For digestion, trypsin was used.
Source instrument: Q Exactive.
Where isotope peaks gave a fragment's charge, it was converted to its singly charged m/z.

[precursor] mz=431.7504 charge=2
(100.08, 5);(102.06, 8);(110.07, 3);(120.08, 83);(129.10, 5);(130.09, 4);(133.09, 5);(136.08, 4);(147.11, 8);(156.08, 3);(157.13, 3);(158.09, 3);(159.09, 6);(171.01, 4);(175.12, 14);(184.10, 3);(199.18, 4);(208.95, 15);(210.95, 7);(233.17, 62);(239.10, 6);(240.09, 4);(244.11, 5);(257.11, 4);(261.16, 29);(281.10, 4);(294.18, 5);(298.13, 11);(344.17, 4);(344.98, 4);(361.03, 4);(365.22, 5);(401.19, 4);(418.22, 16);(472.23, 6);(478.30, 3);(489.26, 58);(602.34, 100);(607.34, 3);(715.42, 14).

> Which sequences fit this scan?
{"FLIAGWR": "99%"}

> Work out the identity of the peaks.
175.12 y1
418.22 y3
489.26 y4
602.34 y5
715.42 y6
261.16 b2
158.09 y1-NH3
344.17 y2-NH3
401.19 y3-NH3
472.23 y4-NH3
233.17 a2
244.11 internal GW
120.08 imm(F)
159.09 imm(W)

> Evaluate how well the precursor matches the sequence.
The m/z calculates to 431.7503, so the error is +0.2 ppm.